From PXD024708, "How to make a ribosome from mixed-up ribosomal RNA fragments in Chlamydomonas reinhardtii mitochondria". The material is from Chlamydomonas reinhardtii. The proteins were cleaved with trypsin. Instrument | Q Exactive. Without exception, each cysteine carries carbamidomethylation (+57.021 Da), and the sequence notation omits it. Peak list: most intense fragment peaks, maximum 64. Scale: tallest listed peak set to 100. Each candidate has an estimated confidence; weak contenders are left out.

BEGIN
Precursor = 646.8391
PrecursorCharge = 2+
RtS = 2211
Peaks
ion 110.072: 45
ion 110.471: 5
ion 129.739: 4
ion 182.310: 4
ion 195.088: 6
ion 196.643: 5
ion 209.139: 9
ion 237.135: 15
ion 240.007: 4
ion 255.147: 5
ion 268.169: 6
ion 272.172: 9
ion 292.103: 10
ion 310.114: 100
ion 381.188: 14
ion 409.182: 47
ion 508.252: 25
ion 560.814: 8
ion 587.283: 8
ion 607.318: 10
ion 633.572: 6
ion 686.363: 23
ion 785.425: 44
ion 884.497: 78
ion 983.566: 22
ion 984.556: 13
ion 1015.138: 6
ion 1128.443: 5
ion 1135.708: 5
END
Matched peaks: {"y2+": 272.172, "y5+": 587.283, "y6+": 686.363, "y7+": 785.425, "y8+": 884.497, "y9+": 983.566, "y10++": 560.814, "b3+": 310.114, "b4+": 409.182, "b5+": 508.252, "b6+": 607.318, "y2-NH3+": 255.147, "b3-H2O+": 292.103, "a4+": 381.188, "GH internal": 195.088, "HV-CO internal": 209.139, "HV internal": 237.135, "immonium H": 110.072}
Plausible peptides:
1) DGHVVVVNSNPR, 99%
Modifications: none | Chemical formula: C54H89N19O18 | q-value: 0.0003 | Source protein: Uncharacterized protein (CHLRE_14g614950v5, A0A2K3CXL0) | Taxon: Chlamydomonas reinhardtii | Measured neutral mass: 1291.664 Da | Order not shown by the fragments: D1-G2, N8-N10, P11-R12